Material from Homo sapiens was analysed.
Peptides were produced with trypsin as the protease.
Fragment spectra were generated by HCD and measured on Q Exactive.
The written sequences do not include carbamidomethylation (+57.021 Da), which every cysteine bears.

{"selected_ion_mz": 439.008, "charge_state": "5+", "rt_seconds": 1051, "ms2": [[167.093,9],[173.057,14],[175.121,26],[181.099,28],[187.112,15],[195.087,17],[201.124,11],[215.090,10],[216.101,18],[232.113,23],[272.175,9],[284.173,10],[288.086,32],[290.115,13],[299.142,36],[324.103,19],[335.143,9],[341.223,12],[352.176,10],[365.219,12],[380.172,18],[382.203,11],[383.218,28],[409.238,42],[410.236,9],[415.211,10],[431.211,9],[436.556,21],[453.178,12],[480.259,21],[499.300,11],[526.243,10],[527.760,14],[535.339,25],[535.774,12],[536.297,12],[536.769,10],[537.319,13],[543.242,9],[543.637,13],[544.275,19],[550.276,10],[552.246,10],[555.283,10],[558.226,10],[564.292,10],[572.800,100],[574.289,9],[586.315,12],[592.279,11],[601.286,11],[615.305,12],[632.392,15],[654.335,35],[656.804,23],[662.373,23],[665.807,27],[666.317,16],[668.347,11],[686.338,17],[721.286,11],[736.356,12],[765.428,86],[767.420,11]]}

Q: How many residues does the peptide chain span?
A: Number of residues: 19.

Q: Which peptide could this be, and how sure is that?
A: DGDVGNYYYGQGHPMKPHR (99%)

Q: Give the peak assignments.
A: 173.057 is b2, 175.121 is y1, 288.086 is b3, 380.172 is internal GQGH, 382.203 is y10^3+, 383.218 is y6^2+, 409.238 is y3, 436.556 is y11^3+, 480.259 is y8^2+, 535.774 is y9-17^2+, 558.226 is b6, 564.292 is y10-17^2+, 572.800 is y10^2+, 654.335 is y11^2+, 721.286 is b7, 765.428 is y6